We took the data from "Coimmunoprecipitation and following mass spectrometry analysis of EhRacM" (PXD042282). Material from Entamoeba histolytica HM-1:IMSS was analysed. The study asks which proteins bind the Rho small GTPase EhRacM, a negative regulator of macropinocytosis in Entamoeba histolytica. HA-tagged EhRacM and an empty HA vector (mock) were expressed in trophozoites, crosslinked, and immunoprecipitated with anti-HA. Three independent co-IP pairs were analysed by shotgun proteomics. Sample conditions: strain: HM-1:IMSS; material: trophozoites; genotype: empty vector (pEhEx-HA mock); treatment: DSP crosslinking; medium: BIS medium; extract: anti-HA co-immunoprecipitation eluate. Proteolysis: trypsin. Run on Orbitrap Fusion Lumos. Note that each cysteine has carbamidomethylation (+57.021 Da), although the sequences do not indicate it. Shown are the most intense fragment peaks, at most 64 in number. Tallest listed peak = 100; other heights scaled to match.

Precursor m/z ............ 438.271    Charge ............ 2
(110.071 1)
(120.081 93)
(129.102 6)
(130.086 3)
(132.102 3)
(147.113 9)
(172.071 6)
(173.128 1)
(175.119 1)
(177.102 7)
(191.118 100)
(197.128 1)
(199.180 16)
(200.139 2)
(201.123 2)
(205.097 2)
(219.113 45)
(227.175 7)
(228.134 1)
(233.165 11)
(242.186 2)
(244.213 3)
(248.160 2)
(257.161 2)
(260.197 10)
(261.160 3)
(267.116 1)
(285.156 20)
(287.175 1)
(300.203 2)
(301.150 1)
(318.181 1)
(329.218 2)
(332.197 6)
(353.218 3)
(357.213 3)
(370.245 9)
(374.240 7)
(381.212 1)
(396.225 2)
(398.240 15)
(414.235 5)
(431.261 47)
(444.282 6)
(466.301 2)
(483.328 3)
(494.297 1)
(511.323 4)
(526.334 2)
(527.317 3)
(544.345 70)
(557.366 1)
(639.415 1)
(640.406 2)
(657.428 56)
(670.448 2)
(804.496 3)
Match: AFIIGNLK, near certain
Formula: C42H70N10O10
Theoretical neutral mass: 874.5276 Da
Bonds covered: 7 of 7
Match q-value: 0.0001
Source protein: Filopodin, putative (EHI_080740, C4M9P2)
Position in protein: 750-757
Residues whose order the peaks leave open: none
Fragment assignments:
(110.071 1) "?"
(120.081 93) "F immonium"
(129.102 6) "y1-H2O"
(130.086 3) "y1-NH3"
(132.102 3) "?"
(147.113 9) "y1"
(172.071 6) "int(GN)"
(173.128 1) "?"
(175.119 1) "?"
(177.102 7) "?"
(191.118 100) "a2"
(197.128 1) "?"
(199.180 16) "int(II-CO)"
(200.139 2) "int(NL-CO)"
(201.123 2) "?"
(205.097 2) "?"
(219.113 45) "b2"
(227.175 7) "int(II)"
(228.134 1) "int(NL)"
(233.165 11) "int(FI-CO)"
(242.186 2) "y2-H2O"
(244.213 3) "?"
(248.160 2) "?"
(257.161 2) "?"
(260.197 10) "y2"
(261.160 3) "int(FI)"
(267.116 1) "?"
(285.156 20) "int(IGN)"
(287.175 1) "?"
(300.203 2) "?"
(301.150 1) "?"
(318.181 1) "?"
(329.218 2) "y6++"
(332.197 6) "b3"
(353.218 3) "?"
(357.213 3) "y3-NH3"
(370.245 9) "?"
(374.240 7) "y3"
(381.212 1) "?"
(396.225 2) "?"
(398.240 15) "int(IIGN)"
(414.235 5) "y4-NH3"
(431.261 47) "y4"
(444.282 6) "?"
(466.301 2) "?"
(483.328 3) "?"
(494.297 1) "?"
(511.323 4) "?"
(526.334 2) "?"
(527.317 3) "y5-NH3"
(544.345 70) "y5"
(557.366 1) "?"
(639.415 1) "?"
(640.406 2) "y6-NH3"
(657.428 56) "y6"
(670.448 2) "?"
(804.496 3) "y7"